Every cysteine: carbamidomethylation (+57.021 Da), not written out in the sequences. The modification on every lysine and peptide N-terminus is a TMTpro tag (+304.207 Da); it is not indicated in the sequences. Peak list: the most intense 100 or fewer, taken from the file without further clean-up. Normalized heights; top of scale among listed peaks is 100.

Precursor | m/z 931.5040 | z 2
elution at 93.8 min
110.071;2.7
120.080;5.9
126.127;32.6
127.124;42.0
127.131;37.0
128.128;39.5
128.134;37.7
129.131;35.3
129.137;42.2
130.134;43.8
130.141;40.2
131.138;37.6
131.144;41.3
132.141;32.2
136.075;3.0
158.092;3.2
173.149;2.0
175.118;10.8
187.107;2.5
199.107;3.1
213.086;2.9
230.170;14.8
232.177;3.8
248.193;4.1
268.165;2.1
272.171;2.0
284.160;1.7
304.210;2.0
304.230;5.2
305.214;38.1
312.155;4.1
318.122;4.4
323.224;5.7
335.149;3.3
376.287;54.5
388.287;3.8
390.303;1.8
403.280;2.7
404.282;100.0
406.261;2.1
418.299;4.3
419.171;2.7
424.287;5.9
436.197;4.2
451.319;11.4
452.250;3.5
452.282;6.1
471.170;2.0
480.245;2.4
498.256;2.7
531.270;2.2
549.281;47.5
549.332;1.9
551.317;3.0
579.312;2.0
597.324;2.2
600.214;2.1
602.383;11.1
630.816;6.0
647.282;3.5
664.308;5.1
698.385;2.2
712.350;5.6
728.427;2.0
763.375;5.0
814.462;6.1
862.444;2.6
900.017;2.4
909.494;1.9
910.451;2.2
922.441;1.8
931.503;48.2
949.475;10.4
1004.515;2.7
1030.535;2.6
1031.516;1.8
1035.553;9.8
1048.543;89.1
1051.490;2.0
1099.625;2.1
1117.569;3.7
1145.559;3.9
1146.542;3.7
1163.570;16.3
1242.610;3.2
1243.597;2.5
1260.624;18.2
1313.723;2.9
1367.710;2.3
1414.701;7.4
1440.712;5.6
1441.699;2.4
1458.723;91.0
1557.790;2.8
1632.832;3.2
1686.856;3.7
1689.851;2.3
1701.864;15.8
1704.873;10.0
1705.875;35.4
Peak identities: y1+ (175.118), y2+ (335.149), y3+ (436.197), y4+ (549.281), y5+ (664.308), y6+ (763.375), y7+ (862.444), y8+ (949.475), y9+ (1048.543), y10+ (1163.570), y11+ (1260.624), y11++ (630.816), y13+ (1458.723), b1+ (404.282), b3+ (602.383), b5+ (814.462), b8+ (1099.625), b10+ (1313.723), y1-NH3+ (158.092), y2-NH3+ (318.122), y3-NH3+ (419.171), y4-H2O+ (531.270), y5-NH3+ (647.282), y9-H2O+ (1030.535), y9-NH3+ (1031.516), y10-H2O+ (1145.559), y10-NH3+ (1146.542), y11-H2O+ (1242.610), y11-NH3+ (1243.597), y13-H2O+ (1440.712), a1+ (376.287), p++ (931.503), internal VS (187.107), internal PT (199.107), internal PN[+0.9840] (213.086), internal PN[+0.9840]V (312.155), internal PN[+0.9840]VSV (498.256), internal PN[+0.9840]VSVV (597.324), cleaved tag (305.214), tag reporter (126.127), tag reporter (127.124), tag reporter (127.131), tag reporter (128.128), tag reporter (128.134), tag reporter (129.131), tag reporter (129.137), tag reporter (130.134), tag reporter (130.141), tag reporter (131.138), tag reporter (131.144), tag reporter (132.141)
Peptide matches:
1. VPTPN[+0.9840]VSVVDLTCR (confident)
Calculated mass: 1860.9940 Da; Bonds covered: 12 of 13; Order not fixed by the main ion series: P2-T3

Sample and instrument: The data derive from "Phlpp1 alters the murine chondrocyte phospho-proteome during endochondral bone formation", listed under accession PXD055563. Sample source (organism): Mus musculus. Recorded for this sample: material: chondrocytes; extract: total protein (unenriched); fraction: 03. Cleaved with trypsin. The mass spectrometer was Orbitrap Fusion Lumos.